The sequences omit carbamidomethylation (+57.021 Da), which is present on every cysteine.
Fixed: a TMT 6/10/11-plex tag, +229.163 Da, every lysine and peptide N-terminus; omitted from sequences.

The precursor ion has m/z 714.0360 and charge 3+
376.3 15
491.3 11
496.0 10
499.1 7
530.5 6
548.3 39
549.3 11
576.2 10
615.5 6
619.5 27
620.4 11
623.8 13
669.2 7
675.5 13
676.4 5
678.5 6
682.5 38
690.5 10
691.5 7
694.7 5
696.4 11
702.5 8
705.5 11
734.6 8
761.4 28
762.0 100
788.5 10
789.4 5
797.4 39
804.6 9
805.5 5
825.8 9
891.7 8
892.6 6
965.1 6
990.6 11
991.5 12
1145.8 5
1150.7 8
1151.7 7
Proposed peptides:
#1 GTGGIFEVCWNAAGDK, 0.99
Modified residues: only the fixed ones
Molecular formula: C89[13C]8H148N22[15N]2O28S
Monoisotopic mass: 2139.0825 Da
Backbone bonds with an ion: 8 of 15
Protein: F-box-like/WD repeat-containing protein TBL1XR1 (TBL1XR1, Q9BZK7)
Protein positions: 482-497
Taxon: Homo sapiens
Measured neutral mass: 2139.086 Da
Residues the ladder does not order: G1-I5, F6-E7, V8-W10
Ion assignments: 376.3 y1 +K, 491.3 y2 +D, 548.3 y3 +G, 619.5 y4 +A, 690.5 y5 +A, 804.6 y6 +N, 615.5 b5, 891.7 b7 +FE, 669.2 b10^2+ +VCW, 761.4 b12^2+ +NA, 825.8 b14^2+ +AG, 530.5 y3-H2O, 496.0 b8^2+ or y7^2+, 576.2 b9^2+ or y8^2+, 990.6 y7 or b8, 549.3 y3 isotope, 620.4 y4 isotope, 805.5 y6 isotope, 892.6 b7 isotope

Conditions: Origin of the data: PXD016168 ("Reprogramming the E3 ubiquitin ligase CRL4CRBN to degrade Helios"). Sample organism: Homo sapiens. Digestion: trypsin. Data were collected with CID fragmentation on Orbitrap Fusion Lumos. The fragment scans are low resolution (about ±0.5 m/z).